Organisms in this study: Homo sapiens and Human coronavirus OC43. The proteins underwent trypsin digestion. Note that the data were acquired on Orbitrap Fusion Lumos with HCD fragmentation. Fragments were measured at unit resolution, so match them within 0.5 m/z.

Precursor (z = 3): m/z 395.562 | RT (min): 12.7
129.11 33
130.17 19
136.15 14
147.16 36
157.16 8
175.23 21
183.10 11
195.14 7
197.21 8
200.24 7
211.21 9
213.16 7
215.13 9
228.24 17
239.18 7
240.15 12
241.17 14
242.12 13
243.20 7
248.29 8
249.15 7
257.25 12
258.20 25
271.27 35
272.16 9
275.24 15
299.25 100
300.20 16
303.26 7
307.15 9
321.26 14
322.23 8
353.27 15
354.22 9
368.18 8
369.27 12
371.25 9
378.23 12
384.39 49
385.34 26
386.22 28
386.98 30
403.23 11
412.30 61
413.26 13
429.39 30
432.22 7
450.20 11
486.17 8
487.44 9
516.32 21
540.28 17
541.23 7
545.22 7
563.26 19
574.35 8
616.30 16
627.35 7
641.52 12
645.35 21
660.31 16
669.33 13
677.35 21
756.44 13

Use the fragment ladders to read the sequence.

The precursor ion at m/z 395.562 carries charge 3+, so its neutral mass is 1183.664 Da.

Take water plus a proton (19.018) as the start and read the y series from the C-terminus:
y1 147.16: +128.14 = K/Q
y2 275.24: +128.08 = K/Q
y3 403.23: +127.99 = K/Q
y4 516.32: +113.09 = L/I
y5 645.35: +129.03 = E
Remainder from the last y ion to MH+: 539.32 = residues left unassigned

From the N-terminus, the b series, with one proton (1.007) as its origin:
b2 228.24: +227.23 = a gap (could be A + R, or K/Q + V, or L/I + N, in either order)
b3 299.25: +71.01 = A
b4 412.30: +113.05 = L/I
b5 540.28: +127.98 = K/Q
b6 669.33: +129.05 = E

Putting the steps together: (227.23 Da)AL(K/Q)EL(K/Q)(K/Q)(K/Q). This is not a full sequence. I and L are not distinguished.

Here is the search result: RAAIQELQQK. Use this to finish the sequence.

227.23 = RA (calculated 227.138)
Total: 1183.667 Da calculated, 1183.664 Da from the precursor.

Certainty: 0.99
Fragment matches:
129.11	a1 or y1-H2O
147.16	y1
200.24	a2
228.24	b2
258.20	y2-NH3
271.27	a3
275.24	y2
299.25	b3
386.22	y3-NH3
403.23	y3
412.30	b4
413.26	b4 13C
516.32	y4
540.28	b5
541.23	b5 13C
627.35	y5-H2O
645.35	y5
669.33	b6
756.44	y6-NH3